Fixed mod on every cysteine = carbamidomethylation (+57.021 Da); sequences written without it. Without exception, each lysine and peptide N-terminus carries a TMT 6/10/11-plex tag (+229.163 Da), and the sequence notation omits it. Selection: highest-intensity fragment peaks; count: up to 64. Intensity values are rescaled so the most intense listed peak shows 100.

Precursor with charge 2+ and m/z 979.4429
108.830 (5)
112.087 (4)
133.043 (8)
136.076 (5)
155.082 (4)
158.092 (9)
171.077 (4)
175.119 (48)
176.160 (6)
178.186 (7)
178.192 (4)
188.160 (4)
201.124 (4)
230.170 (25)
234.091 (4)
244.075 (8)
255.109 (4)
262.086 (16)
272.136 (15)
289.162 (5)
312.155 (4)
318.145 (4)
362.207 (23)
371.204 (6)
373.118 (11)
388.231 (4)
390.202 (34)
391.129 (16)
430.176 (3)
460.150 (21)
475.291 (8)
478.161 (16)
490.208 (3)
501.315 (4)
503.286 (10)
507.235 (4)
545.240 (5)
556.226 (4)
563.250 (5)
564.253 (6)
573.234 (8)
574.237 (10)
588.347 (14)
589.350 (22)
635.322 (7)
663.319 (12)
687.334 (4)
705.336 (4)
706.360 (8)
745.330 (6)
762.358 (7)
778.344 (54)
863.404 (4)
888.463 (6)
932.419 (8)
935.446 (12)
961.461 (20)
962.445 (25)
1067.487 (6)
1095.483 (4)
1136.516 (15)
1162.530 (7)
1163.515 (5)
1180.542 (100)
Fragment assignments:
- 175.119: y1
- 507.235: y4
- 705.336: y6
- 762.358: y7
- 863.404: y8
- 1180.542: y11
- 390.202: b1
- 503.286: b2
- 663.319: b3
- 778.344: b4
- 932.419: b6
- 1095.483: b7
- 158.092: y1-NH3
- 490.208: y4-NH3
- 745.330: y7-NH3
- 1162.530: y11-H2O
- 1163.515: y11-NH3
- 362.207: a1
- 475.291: a2
- 635.322: a3
- 1067.487: a7
- 155.082: int(PG)
- 234.091: int(TC-CO)
- 244.075: int(TC-H2O)
- 262.086: int(TC)
- 318.145: int(PGY)
- 373.118: int(CDP)
- 430.176: int(PTCA)
- 112.087: immonium R-NH3
- 133.043: immonium C(cam)
- 136.076: immonium Y
- 230.170: tag ion
Putative peptide: CLCDPGYTGPTCATR
Estimated probability: 99%
Chemical formula: C77[13C]4H129N22[15N]O27S3
Monoisotopic mass: 1956.8695 Da
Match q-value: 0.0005
From protein: Tenascin-X (TNXB, P22105)
Protein positions: 636-650
Order not shown by the fragments: P5-G6, P10-T11, C12-T14

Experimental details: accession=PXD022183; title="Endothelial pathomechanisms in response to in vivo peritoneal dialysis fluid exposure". The specimen is from Homo sapiens. The proteins had been digested by trypsin. Run on Q Exactive, fragmented with HCD.